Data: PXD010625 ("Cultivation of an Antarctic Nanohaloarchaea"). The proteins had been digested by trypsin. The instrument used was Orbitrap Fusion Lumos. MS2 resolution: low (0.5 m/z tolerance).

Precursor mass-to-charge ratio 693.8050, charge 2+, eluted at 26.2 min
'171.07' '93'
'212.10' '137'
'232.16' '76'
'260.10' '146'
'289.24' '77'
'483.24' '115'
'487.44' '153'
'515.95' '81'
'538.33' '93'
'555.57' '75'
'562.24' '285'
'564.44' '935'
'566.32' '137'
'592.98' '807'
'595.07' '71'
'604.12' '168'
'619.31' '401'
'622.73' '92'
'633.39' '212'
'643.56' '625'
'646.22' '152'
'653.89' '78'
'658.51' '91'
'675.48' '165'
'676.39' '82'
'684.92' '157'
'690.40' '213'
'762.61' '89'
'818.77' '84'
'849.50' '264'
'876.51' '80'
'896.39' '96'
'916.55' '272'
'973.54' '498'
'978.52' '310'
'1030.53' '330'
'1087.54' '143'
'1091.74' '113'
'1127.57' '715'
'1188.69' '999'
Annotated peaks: y_2 232.16, a_6 483.24, y_9++ 487.44, y_10++ 515.95, y_5 562.24, y_12++ 592.98, y_6 619.31, parent-H2O++ 684.92, y_7 690.40, y_8 876.51, y_9 973.54, y_10 1030.53, y_11 1087.54, a_12 1127.57
Putative peptide: SDPGGPWAGTGD[+57.0215]GR
Probability correct: 0.55
Precursor neutral mass: 1385.595 Da